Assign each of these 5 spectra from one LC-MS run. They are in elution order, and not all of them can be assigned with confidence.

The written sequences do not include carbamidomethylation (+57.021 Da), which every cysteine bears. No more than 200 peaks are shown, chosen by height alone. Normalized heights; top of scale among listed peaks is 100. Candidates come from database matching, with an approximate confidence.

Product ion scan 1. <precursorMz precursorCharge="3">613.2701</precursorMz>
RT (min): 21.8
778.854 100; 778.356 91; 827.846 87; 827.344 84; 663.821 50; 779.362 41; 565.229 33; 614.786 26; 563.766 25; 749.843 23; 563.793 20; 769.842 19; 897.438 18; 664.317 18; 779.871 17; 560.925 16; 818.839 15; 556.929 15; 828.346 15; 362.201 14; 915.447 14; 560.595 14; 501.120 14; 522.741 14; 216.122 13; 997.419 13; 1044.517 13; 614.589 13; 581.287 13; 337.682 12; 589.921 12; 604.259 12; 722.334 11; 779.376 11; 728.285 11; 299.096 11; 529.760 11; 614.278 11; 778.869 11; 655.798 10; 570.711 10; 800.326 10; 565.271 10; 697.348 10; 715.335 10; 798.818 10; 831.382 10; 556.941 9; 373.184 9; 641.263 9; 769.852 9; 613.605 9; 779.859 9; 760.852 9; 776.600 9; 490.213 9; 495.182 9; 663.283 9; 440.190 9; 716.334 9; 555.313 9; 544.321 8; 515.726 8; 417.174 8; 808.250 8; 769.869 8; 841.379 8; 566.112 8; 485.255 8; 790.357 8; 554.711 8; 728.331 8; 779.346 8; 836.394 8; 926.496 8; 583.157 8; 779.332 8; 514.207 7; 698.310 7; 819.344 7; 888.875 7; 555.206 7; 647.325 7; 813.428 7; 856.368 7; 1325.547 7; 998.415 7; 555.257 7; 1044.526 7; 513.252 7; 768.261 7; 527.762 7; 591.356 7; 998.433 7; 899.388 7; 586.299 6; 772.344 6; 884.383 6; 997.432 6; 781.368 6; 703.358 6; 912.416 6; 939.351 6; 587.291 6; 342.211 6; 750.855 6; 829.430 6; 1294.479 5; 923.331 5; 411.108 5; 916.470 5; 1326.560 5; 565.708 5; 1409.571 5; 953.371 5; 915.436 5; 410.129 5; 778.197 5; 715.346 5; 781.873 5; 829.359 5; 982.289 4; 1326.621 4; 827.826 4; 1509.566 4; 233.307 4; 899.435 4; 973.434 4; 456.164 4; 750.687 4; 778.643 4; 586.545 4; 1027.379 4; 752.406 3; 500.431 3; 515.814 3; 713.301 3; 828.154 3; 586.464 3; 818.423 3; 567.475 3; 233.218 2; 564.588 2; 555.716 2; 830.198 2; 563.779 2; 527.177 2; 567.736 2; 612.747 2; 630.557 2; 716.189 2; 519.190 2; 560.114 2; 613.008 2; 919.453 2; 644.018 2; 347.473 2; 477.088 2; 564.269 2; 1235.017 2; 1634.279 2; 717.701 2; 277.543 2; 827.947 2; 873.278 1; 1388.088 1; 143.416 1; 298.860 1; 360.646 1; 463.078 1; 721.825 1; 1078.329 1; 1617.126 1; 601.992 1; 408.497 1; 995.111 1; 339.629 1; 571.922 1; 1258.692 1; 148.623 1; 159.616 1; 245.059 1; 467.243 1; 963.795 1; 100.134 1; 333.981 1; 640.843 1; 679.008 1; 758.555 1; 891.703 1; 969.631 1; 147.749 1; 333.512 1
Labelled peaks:
362.201  y3+ +SQK
586.299  y5+ +SH
715.335  y6+ +E
915.447  y8+ +SL
1325.547  y11+ +S(+79.97)DQ
663.283  y11++
798.818  y14++ +GDV
827.344  y15++ +G
698.310  y6-NH3+
897.438  y8-H2O+
513.252  y9-H2O++
1326.621  y12-H3PO4+
663.821  y12-H3PO4++
749.843  y14-H3PO4++
778.356  y15-H3PO4++
818.839  y15-NH3++
912.416  b10-H3PO4+
440.190  int SHSQ
664.317  y12-H3PO4++ isotope
716.334  y6+ isotope
778.854  y15-H3PO4++ isotope
819.344  y15-NH3++ isotope
827.846  y15++ isotope
828.346  y15++ 2nd isotope
1326.560  y11+ isotope
ID: ALGGDVS(+79.97)DQSLESHSQK
Reliability: moderate
Next best: ALGGDVSDQS(+79.97)LESHSQK (very low)

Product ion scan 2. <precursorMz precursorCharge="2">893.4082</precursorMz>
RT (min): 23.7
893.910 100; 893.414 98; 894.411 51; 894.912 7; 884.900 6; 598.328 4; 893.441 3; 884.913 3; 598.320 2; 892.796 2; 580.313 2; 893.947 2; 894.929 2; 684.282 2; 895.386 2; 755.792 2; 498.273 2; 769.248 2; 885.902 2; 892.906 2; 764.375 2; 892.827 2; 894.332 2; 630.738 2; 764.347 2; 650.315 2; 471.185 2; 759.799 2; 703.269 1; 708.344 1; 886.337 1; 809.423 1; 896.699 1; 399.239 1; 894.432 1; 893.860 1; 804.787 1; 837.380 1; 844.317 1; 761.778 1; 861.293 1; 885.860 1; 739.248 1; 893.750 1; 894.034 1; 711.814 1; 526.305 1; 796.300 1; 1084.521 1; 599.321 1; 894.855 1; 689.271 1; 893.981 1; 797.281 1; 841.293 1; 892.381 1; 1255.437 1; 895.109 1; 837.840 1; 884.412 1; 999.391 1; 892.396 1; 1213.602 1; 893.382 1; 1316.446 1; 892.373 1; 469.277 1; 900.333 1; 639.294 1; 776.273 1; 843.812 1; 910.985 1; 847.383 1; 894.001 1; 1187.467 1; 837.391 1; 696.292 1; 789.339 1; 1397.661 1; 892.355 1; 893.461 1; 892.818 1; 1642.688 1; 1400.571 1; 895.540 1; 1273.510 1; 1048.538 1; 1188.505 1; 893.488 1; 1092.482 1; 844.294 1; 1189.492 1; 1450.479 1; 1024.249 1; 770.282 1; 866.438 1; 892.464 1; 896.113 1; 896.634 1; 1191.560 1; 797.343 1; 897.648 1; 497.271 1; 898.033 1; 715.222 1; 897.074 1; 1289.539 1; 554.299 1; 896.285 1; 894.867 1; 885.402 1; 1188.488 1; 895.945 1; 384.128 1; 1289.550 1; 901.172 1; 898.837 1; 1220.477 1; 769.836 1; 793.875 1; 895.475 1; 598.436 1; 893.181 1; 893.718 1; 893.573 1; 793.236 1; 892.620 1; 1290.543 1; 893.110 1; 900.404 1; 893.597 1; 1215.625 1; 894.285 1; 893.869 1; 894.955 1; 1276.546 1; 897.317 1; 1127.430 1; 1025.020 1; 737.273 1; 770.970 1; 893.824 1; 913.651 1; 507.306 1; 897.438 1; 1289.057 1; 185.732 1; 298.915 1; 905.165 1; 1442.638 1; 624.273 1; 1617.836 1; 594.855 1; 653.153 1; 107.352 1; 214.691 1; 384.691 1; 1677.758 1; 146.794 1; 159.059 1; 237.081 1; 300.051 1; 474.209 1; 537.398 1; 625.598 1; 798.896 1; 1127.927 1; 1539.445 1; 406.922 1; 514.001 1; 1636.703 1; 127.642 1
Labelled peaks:
1188.488  y11+
1289.539  y12+ +T
497.271  b5+
598.320  b6+ +T
809.423  b8+ +PN
866.438  b9+ +G
1191.560  y12-H3PO4+
1400.571  y13-NH3+
580.313  b6-H2O+
1397.661  b14-H2O+
469.277  a5+
884.900  p-NH3++
599.321  b6+ isotope
885.402  p-NH3++ isotope
1189.492  y11+ isotope
1290.543  y12+ isotope
ID: LPSAQTPNGTDYVAS(+79.97)GK
Reliability: moderate
Next best: LPSAQTPNGT(+79.97)DYVASGK (very low); LPSAQTPNGTDY(+79.97)VASGK (very low)

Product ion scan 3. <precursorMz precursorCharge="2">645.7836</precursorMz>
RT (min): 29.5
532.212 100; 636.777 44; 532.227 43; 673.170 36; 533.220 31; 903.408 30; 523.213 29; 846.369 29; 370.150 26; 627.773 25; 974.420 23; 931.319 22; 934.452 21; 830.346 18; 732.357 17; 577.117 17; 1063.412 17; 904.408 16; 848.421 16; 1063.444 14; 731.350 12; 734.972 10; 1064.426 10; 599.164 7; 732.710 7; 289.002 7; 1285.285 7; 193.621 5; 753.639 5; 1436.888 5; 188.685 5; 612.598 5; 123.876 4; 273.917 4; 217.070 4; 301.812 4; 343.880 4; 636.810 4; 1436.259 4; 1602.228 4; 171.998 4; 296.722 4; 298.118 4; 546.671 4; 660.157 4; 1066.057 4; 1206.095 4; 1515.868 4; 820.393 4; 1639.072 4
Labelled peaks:
731.350  y5+
846.369  y6+ +D
903.408  y7+ +G
1063.412  y8+ +C
532.212  y8++
523.213  y8-H2O++
370.150  b3-H2O+
636.777  p-H2O++
904.408  y7+ isotope
ID: QVCGDY(+79.97)LLSR
Reliability: high

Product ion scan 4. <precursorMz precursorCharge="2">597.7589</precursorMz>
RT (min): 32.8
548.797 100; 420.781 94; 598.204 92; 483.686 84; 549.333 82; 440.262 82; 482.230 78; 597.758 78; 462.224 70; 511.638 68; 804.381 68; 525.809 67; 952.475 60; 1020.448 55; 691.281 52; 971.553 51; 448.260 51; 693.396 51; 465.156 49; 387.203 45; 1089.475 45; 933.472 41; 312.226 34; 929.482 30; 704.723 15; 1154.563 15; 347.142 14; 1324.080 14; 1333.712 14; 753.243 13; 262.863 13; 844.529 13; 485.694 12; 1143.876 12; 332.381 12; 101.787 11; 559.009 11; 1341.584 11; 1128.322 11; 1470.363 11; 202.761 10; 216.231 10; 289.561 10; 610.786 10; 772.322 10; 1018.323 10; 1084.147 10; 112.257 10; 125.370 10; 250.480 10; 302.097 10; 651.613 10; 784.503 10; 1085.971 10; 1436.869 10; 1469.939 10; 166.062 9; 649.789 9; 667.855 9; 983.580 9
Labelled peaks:
448.260  y4+
691.281  y5+ +Y(+79.97)
804.381  y6+ +I
1020.448  y8+ +SE
1089.475  y9-H2O+
597.758  p++
ID: SSSEIY(+79.97)GLMK
Reliability: high

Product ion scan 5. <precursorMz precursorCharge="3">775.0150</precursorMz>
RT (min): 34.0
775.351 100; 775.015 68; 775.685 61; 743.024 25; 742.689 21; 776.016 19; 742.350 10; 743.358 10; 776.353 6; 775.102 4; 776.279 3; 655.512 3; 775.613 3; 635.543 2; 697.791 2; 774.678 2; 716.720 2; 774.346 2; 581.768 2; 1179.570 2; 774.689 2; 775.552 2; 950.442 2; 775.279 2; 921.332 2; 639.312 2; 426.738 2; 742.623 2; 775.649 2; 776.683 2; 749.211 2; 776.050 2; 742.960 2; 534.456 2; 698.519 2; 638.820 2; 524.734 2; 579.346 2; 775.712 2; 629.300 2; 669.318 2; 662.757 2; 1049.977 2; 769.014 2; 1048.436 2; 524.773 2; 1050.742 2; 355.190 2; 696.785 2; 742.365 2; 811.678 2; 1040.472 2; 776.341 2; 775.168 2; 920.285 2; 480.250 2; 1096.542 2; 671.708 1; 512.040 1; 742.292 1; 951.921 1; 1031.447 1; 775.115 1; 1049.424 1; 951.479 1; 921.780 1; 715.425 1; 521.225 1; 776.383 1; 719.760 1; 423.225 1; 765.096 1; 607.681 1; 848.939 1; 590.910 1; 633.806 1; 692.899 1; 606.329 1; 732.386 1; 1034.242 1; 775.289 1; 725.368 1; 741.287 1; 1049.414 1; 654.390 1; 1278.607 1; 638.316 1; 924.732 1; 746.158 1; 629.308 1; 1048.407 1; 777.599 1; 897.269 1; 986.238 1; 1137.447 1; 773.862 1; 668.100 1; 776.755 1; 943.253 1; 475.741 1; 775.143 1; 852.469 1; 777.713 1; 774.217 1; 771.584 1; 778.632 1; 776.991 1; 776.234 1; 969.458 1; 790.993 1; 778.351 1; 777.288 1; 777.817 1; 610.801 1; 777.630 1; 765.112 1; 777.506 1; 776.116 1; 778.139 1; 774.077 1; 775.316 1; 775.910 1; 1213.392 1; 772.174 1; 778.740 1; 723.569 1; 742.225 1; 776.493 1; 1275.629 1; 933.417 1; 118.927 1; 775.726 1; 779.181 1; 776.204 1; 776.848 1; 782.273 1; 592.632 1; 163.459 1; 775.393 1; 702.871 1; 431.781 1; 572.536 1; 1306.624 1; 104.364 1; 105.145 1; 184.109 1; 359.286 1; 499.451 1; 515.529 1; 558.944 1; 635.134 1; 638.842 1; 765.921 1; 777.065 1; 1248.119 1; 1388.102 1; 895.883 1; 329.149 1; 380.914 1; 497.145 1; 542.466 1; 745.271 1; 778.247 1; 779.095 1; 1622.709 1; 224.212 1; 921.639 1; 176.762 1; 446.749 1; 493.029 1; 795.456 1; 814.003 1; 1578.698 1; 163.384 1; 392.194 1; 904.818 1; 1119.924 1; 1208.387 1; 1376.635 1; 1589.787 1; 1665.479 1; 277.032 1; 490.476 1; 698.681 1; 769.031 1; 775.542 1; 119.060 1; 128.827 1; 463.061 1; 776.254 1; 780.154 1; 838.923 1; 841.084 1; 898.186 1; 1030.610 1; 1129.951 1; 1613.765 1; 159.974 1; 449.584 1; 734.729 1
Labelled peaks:
423.225  y3+ +FEK
1275.629  y11+
638.316  y11++
1048.436  b9+
521.225  y4-NH3+
629.300  y11-H2O++
950.442  b9-H3PO4+
742.350  p-H3PO4+++
769.014  p-H2O+++
775.015  p+++
742.689  p-H3PO4+++ isotope
743.024  p-H3PO4+++ 2nd isotope
743.358  p-H3PO4+++ 3rd isotope
ID: RLS(+79.97)SAS(+79.97)TGKPPLSVEDDFEK
Reliability: very low
Next best: RLSS(+79.97)AS(+79.97)TGKPPLSVEDDFEK (very low); RLS(+79.97)S(+79.97)ASTGKPPLSVEDDFEK (very low); RLS(+79.97)SAST(+79.97)GKPPLSVEDDFEK (very low)

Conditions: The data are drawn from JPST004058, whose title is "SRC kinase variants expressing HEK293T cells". The analysed material came from Homo sapiens. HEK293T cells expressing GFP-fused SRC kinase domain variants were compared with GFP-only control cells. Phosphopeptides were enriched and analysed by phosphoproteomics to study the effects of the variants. Digestion was done with trypsin.